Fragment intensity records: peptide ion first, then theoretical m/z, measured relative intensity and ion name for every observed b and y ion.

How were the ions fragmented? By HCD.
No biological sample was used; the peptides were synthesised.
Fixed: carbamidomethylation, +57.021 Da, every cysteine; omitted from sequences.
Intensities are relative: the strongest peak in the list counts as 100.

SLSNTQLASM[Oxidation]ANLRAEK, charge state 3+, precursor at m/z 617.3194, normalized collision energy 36
147.113,45 <y_1>
201.123,100 <b_2>
276.155,9 <y_2>
288.155,8 <b_3>
347.193,11 <y_3>
503.294,19 <y_4>
518.266,23 <y_9^2+>
553.785,36 <y_10^2+>
610.327,38 <y_11^2+>
616.378,23 <y_5>
674.356,23 <y_12^2+>
724.880,19 <y_13^2+>
730.421,23 <y_6>
801.458,64 <y_7>
825.417,44 <y_15^2+>
948.493,25 <y_8>
1035.525,69 <y_9>
1106.562,72 <y_10>
1219.646,30 <y_11>
1347.705,6 <y_12>

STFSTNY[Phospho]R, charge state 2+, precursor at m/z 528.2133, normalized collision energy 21
175.119,2 <y_1>
189.087,32 <b_2>
336.155,7 <b_3>
418.149,3 <y_2>
423.187,7 <b_4>
434.173,100 <y_6^2+>
484.697,7 <y_7^2+>
532.192,14 <y_3>
633.239,31 <y_4>
720.271,71 <y_5>
867.340,62 <y_6>

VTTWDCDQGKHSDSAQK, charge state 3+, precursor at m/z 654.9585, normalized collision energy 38
138.089,31 <y_2^2+>
147.113,100 <y_1>
201.123,60 <b_2>
275.171,42 <y_2>
346.208,22 <y_3>
433.241,88 <y_4>
543.270,25 <y_10^2+>
548.267,38 <y_5>
635.299,88 <y_6>
680.799,61 <y_12^2+>
738.313,91 <y_13^2+>
772.358,98 <y_7>
831.352,33 <y_14^2+>
881.876,20 <y_15^2+>
957.475,78 <y_9>
1085.533,21 <y_10>
1360.591,17 <y_12>
1475.618,43 <y_13>

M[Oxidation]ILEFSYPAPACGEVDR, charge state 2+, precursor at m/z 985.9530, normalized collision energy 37
175.119,25 <y_1>
261.127,36 <b_2>
374.211,38 <b_3>
389.214,7 <y_3>
452.203,3 <y_8^2+>
503.253,9 <b_4>
575.278,9 <y_5>
903.399,27 <y_8>
974.436,7 <y_9>
1071.489,100 <y_10>
1234.552,22 <y_11>
1321.584,28 <y_12>
1468.653,17 <y_13>
1597.695,11 <y_14>
1710.779,8 <y_15>

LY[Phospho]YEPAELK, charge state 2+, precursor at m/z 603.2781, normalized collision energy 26
147.113,15 <y_1>
260.197,26 <y_2>
357.121,100 <b_2>
389.239,5 <y_3>
460.277,3 <y_4>
520.184,27 <b_3>
557.329,81 <y_5>
649.227,35 <b_4>
686.372,20 <y_6>
746.280,1 <b_5>
817.317,5 <b_6>
849.435,96 <y_7>
946.359,17 <b_7>
1059.443,6 <b_8>
1092.465,40 <y_8>

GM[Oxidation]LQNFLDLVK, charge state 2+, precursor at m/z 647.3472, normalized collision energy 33
147.113,26 <y_1>
205.064,100 <b_2>
246.181,16 <y_2>
318.148,18 <b_3>
359.265,14 <y_3>
446.207,3 <b_4>
474.292,21 <y_4>
488.777,2 <y_8^2+>
545.319,3 <y_9^2+>
587.376,14 <y_5>
707.318,1 <b_6>
734.445,13 <y_6>
848.488,33 <y_7>
976.546,16 <y_8>
1089.630,24 <y_9>

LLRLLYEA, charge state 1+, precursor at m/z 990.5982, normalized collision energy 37
227.175,100 <b_2>
383.277,95 <b_3>
496.361,18 <b_4>
609.445,13 <b_5>
764.430,16 <y_6>
772.508,13 <b_6>
901.551,32 <b_7>

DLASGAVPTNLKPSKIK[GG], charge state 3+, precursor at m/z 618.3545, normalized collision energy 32
131.081,2 <y_1^2+>
229.118,58 <b_2>
261.156,15 <y_1>
300.155,18 <b_3>
374.240,9 <y_2>
515.246,2 <b_6>
571.848,5 <y_9^2+>
620.375,100 <y_10^2+>
669.909,21 <y_11^2+>
686.420,44 <y_5>
705.427,7 <y_12^2+>
733.938,21 <y_13^2+>
777.454,26 <y_14^2+>
812.973,22 <y_15^2+>
814.515,15 <y_6>
927.599,4 <y_7>
1142.689,6 <y_9>
1239.742,55 <y_10>

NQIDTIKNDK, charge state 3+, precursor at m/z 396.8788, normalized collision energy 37
147.113,40 <y_1>
243.109,11 <b_2>
252.642,7 <y_4^2+>
262.140,31 <y_2>
309.184,14 <y_5^2+>
356.193,2 <b_3>
359.708,37 <y_6^2+>
376.183,100 <y_3>
407.227,2 <b_7^2+>
417.222,62 <y_7^2+>
473.764,5 <y_8^2+>
504.278,93 <y_4>
617.362,40 <y_5>
718.409,19 <y_6>
833.436,19 <y_7>

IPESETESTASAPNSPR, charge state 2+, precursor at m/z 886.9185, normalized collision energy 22
211.144,9 <b_2>
272.172,11 <y_2>
340.187,12 <b_3>
359.204,6 <y_3>
427.219,5 <b_4>
556.261,17 <b_5>
570.299,95 <y_5>
641.337,33 <y_6>
657.309,10 <b_6>
728.369,39 <y_7>
781.850,4 <y_15^2+>
786.352,18 <b_7>
799.406,28 <y_8>
830.376,100 <y_16^2+>
873.384,9 <b_8>
900.453,20 <y_9>
974.431,9 <b_9>
987.485,35 <y_10>
1045.468,14 <b_10>
1116.528,15 <y_11>
1132.500,11 <b_11>
1203.538,35 <b_12>
1217.576,22 <y_12>
1346.618,9 <y_13>
1414.633,4 <b_14>
1433.650,17 <y_14>
1501.665,5 <b_15>

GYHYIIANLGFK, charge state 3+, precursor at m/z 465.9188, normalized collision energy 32
147.113,33 <y_1>
232.647,2 <y_4^2+>
294.181,32 <y_2>
317.653,2 <b_5^2+>
351.203,76 <y_3>
358.151,80 <b_3>
464.287,45 <y_4>
521.214,100 <b_4>
578.330,54 <y_5>
634.298,79 <b_5>
649.367,98 <y_6>
747.382,17 <b_6>
762.451,15 <y_7>
818.420,12 <b_7>
932.462,11 <b_8>

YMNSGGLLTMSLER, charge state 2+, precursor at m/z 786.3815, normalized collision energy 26
175.119,19 <y_1>
295.111,36 <b_2>
304.162,11 <y_2>
409.154,26 <b_3>
417.246,9 <y_3>
496.186,14 <b_4>
504.278,30 <y_4>
610.229,8 <b_6>
635.318,25 <y_5>
639.330,20 <y_12^2+>
704.850,9 <y_13^2+>
723.313,9 <b_7>
736.366,86 <y_6>
836.397,6 <b_8>
849.450,100 <y_7>
962.534,24 <y_8>
1019.555,42 <y_9>
1076.577,77 <y_10>
1163.609,52 <y_11>
1277.652,84 <y_12>

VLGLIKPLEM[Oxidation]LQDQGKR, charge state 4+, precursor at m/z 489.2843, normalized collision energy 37
175.119,50 <y_1>
213.160,41 <b_2>
244.651,4 <y_4^2+>
270.181,14 <b_3>
302.164,5 <y_5^2+>
303.214,5 <y_2>
360.235,30 <y_3>
366.193,4 <y_6^2+>
383.265,1 <b_4>
422.735,7 <y_7^2+>
444.231,4 <y_11^3+>
486.929,3 <y_12^3+>
488.294,100 <y_4>
496.253,7 <y_8^2+>
560.774,8 <y_9^2+>
603.321,97 <y_5>
617.316,12 <y_10^2+>
665.843,65 <y_11^2+>
729.890,22 <y_12^2+>
731.379,79 <y_6>
786.432,4 <y_13^2+>
826.458,1 <b_15^2+>
844.464,39 <y_7>
871.485,2 <y_15^2+>
991.499,8 <y_8>
1120.542,9 <y_9>
1233.626,3 <y_10>
1330.678,9 <y_11>

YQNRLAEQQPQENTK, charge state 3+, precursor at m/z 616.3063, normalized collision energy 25
292.129,11 <b_2>
358.682,34 <y_6^2+>
362.203,2 <y_3>
373.701,3 <b_6^2+>
422.712,2 <y_7^2+>
438.222,6 <b_7^2+>
486.741,3 <y_8^2+>
491.246,4 <y_4>
502.251,23 <b_8^2+>
562.273,2 <b_4>
566.281,35 <b_9^2+>
619.305,3 <y_5>
675.357,4 <b_5>
716.357,100 <y_6>
746.394,10 <b_6>
778.395,21 <y_13^2+>
842.424,4 <y_14^2+>
844.416,7 <y_7>
875.437,15 <b_7>
972.474,3 <y_8>
1003.496,14 <b_8>
1101.517,2 <y_9>
1131.554,13 <b_9>